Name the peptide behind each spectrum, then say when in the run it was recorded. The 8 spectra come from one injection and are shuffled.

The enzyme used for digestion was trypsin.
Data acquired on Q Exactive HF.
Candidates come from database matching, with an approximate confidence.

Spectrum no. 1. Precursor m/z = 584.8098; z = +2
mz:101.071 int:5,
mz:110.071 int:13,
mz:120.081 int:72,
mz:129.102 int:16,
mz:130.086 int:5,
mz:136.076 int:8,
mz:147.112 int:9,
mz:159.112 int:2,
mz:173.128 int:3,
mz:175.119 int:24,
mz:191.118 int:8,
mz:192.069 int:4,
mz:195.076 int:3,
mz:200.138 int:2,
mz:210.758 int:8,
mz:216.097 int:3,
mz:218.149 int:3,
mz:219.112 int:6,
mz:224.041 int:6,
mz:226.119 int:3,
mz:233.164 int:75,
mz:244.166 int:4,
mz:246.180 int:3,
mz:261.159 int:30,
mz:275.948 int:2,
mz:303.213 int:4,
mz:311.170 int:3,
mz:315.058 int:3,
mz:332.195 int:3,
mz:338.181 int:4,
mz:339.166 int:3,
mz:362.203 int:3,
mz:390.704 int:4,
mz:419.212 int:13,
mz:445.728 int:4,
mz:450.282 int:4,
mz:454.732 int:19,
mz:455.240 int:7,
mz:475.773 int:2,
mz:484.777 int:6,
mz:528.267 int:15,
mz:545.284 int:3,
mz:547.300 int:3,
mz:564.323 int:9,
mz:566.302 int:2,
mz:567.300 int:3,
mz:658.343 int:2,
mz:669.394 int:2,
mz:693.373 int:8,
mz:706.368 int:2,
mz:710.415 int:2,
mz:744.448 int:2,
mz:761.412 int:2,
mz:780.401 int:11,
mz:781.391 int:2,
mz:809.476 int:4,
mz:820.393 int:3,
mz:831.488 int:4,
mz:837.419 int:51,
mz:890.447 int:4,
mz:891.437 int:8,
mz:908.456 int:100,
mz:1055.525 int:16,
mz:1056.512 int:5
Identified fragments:
120.081	F immonium
175.119	y1
191.118	FA-CO internal
216.097	AGS internal
219.112	FA internal
233.164	a2
261.159	b2
303.213	y2
332.195	b3
338.181	y5-H2O++
390.704	y6++
419.212	y7++
445.728	y8-H2O++
450.282	y3
454.732	y8++
528.267	y9++
547.300	y4-NH3
564.323	y4
693.373	y5
780.401	y6
820.393	y7-NH3
837.419	y7
890.447	y8-H2O
891.437	y8-NH3
908.456	y8
1055.525	y9
What it could be:
#1 LFAGSENFKR 99%
Recorded at 25.8 min

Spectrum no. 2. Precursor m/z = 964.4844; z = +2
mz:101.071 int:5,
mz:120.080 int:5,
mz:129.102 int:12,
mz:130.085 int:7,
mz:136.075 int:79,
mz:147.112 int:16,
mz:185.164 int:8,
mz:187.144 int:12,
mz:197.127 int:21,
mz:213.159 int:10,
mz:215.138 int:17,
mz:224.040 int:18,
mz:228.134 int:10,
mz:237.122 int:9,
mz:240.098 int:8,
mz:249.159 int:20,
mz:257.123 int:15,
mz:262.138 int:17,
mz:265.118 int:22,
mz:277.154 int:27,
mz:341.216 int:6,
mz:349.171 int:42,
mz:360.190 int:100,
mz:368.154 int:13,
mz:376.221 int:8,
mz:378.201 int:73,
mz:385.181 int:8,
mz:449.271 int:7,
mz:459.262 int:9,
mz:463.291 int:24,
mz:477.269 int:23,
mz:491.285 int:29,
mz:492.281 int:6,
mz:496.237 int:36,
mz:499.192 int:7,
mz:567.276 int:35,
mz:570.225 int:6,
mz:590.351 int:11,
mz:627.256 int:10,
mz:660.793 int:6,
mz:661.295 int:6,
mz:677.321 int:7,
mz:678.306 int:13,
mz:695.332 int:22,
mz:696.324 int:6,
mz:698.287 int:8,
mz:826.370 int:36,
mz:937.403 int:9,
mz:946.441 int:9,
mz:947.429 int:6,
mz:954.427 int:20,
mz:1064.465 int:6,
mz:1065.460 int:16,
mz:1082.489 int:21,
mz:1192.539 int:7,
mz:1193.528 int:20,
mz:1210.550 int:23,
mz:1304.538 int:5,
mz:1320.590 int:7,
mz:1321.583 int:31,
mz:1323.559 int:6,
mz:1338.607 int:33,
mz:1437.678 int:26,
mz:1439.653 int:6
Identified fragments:
101.071	Q immonium
120.080	F immonium
129.102	y1-H2O
130.085	y1-NH3
136.075	Y immonium
147.112	y1
185.164	LV-CO internal
187.144	a2
197.127	b2-H2O
213.159	LV internal
215.138	b2
228.134	VQ internal
237.122	TY-CO internal
249.159	YL-CO internal
257.123	QQ internal
262.138	y2
265.118	TY internal
277.154	YL internal
341.216	LVQ internal
349.171	y3
360.190	b3-H2O
376.221	YLV internal
378.201	b3
385.181	QQQ internal
463.291	a4
477.269	TYLV internal
491.285	b4
496.237	y4
567.276	y5
590.351	b5
661.295	y11-NH3++
677.321	y6-H2O
678.306	y6-NH3
695.332	y6
826.370	y7
937.403	y8-NH3
954.427	y8
1065.460	y9-NH3
1082.489	y9
1192.539	y10-H2O
1193.528	y10-NH3
1210.550	y10
1320.590	y11-H2O
1321.583	y11-NH3
1338.607	y11
1437.678	y12
What it could be:
#1 ITYLVQQQQMQAFSDK 99%
Recorded at 40.7 min

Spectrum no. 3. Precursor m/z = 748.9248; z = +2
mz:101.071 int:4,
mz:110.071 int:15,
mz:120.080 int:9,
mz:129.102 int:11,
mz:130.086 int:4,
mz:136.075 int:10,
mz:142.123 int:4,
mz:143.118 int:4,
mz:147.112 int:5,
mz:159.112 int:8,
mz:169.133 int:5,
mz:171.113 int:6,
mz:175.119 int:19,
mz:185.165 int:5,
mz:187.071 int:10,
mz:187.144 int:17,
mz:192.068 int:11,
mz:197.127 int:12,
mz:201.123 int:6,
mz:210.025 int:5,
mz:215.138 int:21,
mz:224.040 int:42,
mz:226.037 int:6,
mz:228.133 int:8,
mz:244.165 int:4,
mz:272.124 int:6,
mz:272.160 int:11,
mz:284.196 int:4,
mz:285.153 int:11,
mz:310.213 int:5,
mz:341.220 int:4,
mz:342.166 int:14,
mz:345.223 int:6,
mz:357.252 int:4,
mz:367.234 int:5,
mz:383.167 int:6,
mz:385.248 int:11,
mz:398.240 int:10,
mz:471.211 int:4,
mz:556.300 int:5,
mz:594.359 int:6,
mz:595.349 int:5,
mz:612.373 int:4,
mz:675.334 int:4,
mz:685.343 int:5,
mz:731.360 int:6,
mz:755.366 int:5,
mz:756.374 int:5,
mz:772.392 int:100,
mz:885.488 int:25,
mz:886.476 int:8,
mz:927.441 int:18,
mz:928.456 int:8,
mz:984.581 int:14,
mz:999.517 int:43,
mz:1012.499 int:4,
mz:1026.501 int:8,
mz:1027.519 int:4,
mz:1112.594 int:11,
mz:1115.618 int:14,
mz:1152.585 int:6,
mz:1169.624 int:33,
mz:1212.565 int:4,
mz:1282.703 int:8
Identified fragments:
143.118	IG-CO internal
171.113	IG internal
175.119	y1
187.144	a2
197.127	b2-H2O
215.138	b2
228.133	LN internal
272.160	TIG internal
284.196	IGL internal
285.153	GLN internal
310.213	b3-H2O
345.223	y3
367.234	b4-H2O
385.248	b4
398.240	IGLN internal
594.359	b6-H2O
595.349	b6-NH3
612.373	b6
675.334	y6
755.366	y7-NH3
772.392	y7
885.488	y8
999.517	y9
1112.594	y10
1152.585	y11-NH3
1169.624	y11
1282.703	y12
What it could be:
#1 ITIGLNLPSNELGR 99%
Recorded at 46.6 min

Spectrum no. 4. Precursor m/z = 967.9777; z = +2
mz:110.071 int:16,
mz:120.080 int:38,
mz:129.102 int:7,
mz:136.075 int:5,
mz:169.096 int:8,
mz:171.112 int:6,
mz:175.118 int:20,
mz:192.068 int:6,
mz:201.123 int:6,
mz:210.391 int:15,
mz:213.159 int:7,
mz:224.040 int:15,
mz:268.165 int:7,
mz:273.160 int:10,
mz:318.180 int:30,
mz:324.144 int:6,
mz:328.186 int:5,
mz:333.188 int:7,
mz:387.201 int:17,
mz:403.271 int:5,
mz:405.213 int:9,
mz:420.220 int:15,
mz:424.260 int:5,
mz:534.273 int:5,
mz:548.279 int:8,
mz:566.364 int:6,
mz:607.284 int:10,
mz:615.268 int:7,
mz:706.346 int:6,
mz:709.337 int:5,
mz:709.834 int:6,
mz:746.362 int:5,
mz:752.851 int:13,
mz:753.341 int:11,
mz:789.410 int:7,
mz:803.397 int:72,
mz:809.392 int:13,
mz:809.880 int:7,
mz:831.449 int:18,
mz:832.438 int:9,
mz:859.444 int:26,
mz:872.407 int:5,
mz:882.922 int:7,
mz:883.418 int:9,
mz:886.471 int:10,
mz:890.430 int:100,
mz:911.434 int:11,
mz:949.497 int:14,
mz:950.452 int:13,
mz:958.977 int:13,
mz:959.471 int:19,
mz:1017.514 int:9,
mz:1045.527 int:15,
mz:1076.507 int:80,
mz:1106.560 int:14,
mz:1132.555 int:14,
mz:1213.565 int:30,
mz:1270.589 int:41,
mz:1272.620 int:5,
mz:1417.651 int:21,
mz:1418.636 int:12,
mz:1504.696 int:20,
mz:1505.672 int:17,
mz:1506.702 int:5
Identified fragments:
110.071	H immonium
120.080	F immonium
171.112	b2
175.118	y1
201.123	LS internal
318.180	b3
324.144	HW internal
333.188	y3
405.213	GFLS internal
420.220	y4
548.279	y5
607.284	y11++
706.346	y7
709.337	y13++
709.834	y13++ M+1
752.851	y14++
803.397	y8
809.392	y15++
831.449	a8
859.444	b8
882.922	y16++
883.418	y16++ M+1
890.430	y9
911.434	y17++
958.977	p-H2O++
959.471	p-NH3++
1045.527	b9
1076.507	y10
1132.555	b10
1213.565	y11
1270.589	y12
1417.651	y13
1504.696	y14
What it could be:
#1 IGFLSFGHWSPSAQSGTR 99%
Recorded at 47.4 min

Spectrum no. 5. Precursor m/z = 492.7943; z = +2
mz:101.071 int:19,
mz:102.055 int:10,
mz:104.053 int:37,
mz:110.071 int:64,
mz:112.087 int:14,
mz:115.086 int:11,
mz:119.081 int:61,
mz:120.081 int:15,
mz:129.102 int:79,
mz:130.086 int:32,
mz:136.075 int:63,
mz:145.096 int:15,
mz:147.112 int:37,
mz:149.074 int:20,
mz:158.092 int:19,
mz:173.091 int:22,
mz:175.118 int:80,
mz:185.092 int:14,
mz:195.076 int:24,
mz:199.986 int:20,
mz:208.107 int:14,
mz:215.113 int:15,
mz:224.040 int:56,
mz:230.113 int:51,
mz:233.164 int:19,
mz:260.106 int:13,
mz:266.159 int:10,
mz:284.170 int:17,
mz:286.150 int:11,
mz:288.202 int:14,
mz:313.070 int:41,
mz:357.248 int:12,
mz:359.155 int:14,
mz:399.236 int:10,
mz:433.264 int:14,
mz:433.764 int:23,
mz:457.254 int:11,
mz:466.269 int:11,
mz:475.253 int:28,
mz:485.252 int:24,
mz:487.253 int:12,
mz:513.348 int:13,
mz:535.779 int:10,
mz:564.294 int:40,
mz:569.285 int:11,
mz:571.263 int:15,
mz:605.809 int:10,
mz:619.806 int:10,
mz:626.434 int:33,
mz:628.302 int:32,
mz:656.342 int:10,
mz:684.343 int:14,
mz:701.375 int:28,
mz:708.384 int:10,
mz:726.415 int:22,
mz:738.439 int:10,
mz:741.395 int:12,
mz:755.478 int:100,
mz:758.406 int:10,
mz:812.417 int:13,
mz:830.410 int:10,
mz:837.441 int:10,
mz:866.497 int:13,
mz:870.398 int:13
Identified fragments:
101.071	Q immonium
102.055	E immonium
112.087	R-NH3 immonium
129.102	y1-H2O
130.086	y1-NH3
147.112	y1
230.113	b2
357.248	y3
359.155	b3
399.236	EIR internal
433.264	y7-H2O++
513.348	y4
626.434	y5
755.478	y6
What it could be:
#1 TQEIRPLK 99%
Likely co-fragmented peptide: REPGMLQR (2+), giving y1 175.118, b2 286.150, b5 571.263, b6 684.343, y6 701.375, y7 830.410
Recorded at 19.4 min

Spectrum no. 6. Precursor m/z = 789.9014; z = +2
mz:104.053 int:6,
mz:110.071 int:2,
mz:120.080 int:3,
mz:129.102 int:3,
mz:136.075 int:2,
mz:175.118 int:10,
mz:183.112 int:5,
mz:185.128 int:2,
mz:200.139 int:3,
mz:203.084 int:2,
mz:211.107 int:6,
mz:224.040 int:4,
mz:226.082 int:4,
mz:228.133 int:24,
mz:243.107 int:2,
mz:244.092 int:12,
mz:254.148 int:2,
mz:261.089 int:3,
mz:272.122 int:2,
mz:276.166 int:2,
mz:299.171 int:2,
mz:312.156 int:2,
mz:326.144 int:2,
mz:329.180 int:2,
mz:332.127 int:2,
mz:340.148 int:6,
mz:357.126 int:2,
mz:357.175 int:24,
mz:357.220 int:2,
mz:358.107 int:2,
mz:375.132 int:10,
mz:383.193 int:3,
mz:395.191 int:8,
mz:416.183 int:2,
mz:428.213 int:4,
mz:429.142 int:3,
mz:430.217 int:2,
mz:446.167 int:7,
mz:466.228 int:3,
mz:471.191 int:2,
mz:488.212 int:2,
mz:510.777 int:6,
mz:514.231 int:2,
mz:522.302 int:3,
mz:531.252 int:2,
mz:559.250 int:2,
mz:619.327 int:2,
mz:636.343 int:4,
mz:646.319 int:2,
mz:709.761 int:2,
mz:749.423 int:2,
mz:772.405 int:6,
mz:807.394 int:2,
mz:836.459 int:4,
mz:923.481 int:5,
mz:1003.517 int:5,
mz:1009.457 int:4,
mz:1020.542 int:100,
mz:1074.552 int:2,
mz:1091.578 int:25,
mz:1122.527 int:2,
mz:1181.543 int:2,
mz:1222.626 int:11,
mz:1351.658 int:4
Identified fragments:
104.053	M immonium
120.080	F immonium
175.118	y1
200.139	a2
203.084	MA internal
211.107	b2-NH3
226.082	NE-H2O internal
228.133	b2
244.092	NE internal
261.089	EM internal
272.122	PSS internal
276.166	y2
329.180	a3
332.127	EMA internal
340.148	b3-NH3
357.175	b3
357.220	y3-H2O
375.132	NEM internal
446.167	NEMA internal
471.191	b4-NH3
488.212	b4
510.777	y9++
522.302	y4
531.252	a5
559.250	b5
636.343	y5
646.319	PSSLNF internal
749.423	y6
836.459	y7
923.481	y8
1003.517	y9-NH3
1020.542	y9
1074.552	y10-NH3
1091.578	y10
1222.626	y11
1351.658	y12
What it could be:
#1 LNEMAPSSLNFVTR 99%
Recorded at 42.7 min

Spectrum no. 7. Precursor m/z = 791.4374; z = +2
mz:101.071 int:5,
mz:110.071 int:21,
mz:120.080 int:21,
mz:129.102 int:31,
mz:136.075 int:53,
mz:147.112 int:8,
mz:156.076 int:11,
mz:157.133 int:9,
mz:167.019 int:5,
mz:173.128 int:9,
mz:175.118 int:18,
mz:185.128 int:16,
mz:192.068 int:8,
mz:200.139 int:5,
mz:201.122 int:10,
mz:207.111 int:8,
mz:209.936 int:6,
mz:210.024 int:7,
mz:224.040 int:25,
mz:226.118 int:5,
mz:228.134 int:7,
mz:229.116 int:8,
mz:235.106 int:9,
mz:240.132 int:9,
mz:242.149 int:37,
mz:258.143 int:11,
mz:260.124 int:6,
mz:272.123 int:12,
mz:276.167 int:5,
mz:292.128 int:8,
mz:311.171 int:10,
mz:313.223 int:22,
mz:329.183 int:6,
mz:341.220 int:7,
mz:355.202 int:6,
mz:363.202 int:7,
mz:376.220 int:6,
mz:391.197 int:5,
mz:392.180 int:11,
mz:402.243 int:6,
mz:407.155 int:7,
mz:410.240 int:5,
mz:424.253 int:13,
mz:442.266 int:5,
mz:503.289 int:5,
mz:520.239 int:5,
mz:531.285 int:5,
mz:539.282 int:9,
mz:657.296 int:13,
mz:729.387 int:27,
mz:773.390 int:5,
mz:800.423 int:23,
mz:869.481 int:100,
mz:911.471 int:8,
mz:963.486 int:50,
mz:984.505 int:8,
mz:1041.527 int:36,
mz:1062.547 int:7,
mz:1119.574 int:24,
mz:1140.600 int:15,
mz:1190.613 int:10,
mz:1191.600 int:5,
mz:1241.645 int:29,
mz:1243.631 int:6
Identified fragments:
101.071	Q immonium
157.133	a2
175.118	y1
185.128	b2
228.134	AGV internal
240.132	GVT-H2O internal
242.149	b3
258.143	GVT internal
272.123	VGD internal
313.223	a4
329.183	AGVT internal
341.220	b4
402.243	y3
424.253	b5-H2O
442.266	b5
531.285	y4
869.481	y7
984.505	y8
1041.527	y9
1140.600	y10
1241.645	y11
What it could be:
#1 LAGVTVGDPQLEQVR 90%
Recorded at 37.5 min

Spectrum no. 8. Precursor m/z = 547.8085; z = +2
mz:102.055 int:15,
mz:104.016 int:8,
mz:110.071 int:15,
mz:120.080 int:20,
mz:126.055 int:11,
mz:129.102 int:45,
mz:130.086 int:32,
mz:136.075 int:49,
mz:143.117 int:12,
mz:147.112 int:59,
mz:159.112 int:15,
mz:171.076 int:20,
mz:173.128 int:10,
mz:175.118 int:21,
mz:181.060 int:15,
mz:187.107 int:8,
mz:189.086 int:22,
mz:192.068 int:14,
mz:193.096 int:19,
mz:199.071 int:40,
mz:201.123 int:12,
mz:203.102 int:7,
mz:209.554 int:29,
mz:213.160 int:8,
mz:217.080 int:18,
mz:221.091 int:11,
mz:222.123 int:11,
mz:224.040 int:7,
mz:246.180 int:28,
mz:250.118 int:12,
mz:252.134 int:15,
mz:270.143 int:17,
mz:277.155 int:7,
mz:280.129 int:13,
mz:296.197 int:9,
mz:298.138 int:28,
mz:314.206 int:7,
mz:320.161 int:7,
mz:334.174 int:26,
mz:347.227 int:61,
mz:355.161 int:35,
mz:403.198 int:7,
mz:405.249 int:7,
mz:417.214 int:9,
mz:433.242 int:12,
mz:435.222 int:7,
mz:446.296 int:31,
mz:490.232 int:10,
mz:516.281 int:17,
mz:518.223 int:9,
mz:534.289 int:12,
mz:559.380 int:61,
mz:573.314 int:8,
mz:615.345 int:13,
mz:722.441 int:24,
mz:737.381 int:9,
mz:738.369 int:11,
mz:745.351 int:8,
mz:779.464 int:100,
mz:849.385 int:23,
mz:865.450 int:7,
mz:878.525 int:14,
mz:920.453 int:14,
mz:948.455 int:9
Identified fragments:
102.055	a1
129.102	y1-H2O
130.086	y1-NH3
136.075	Y immonium
147.112	y1
159.112	SV-CO internal
173.128	VT-CO internal
187.107	SV internal
189.086	a2
193.096	GY-CO internal
199.071	b2-H2O
201.123	VT internal
213.160	LV internal
217.080	b2
221.091	GY internal
246.180	y2
277.155	YL internal
296.197	LVT-H2O internal
298.138	b3-H2O
314.206	LVT internal
320.161	VGY internal
334.174	GYL internal
347.227	y3
355.161	b4-H2O
433.242	VGYL internal
446.296	y4
518.223	b5-H2O
559.380	y5
722.441	y6
779.464	y7
878.525	y8
What it could be:
#1 ESVGYLVTVK 99%
Recorded at 35.9 min